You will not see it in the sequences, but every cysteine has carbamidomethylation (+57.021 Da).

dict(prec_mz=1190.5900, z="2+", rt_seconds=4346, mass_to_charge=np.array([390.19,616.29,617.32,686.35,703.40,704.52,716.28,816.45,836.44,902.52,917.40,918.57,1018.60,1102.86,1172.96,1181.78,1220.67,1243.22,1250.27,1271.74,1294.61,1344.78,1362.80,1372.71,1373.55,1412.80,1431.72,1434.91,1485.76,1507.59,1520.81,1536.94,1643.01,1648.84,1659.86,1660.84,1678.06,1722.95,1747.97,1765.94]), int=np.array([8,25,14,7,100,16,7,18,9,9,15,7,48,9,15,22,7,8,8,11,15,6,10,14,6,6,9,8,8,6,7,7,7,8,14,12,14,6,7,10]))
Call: SVGLSVDWNQLYTTISPESQR (prob. 99%)
Share of listed intensity explained: 58%
Bonds covered: 8 of 20
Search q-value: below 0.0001
Source protein: Valine--tRNA ligase (valS, A0A9X5LTV8)
Protein positions: 167-187
Measured neutral mass: 2379.165 Da
Stretches of unproven order: S1-D7, W8-Q10, L11-Y12, P17-E18, S19-R21
What each peak is: 390.19 (y3), 616.29 (y5), 703.40 (y6), 816.45 (y7), 917.40 (y8), 1018.60 (y9), 1294.61 (y11), 1722.95 (y14), 1362.80 (b12), 1678.06 (b15), 686.35 (y6-NH3), 1344.78 (b12-H2O), 1659.86 (b15-H2O), 1747.97 (b16-NH3), 704.52 (y6 isotope), 918.57 (y8 isotope)

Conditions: The sample under study is from Cutibacterium granulosum DSM 20700. The protein sample was treated with trypsin for digestion. Data were collected with CID fragmentation on Orbitrap Fusion Lumos. MS2 resolution: low (0.5 m/z tolerance).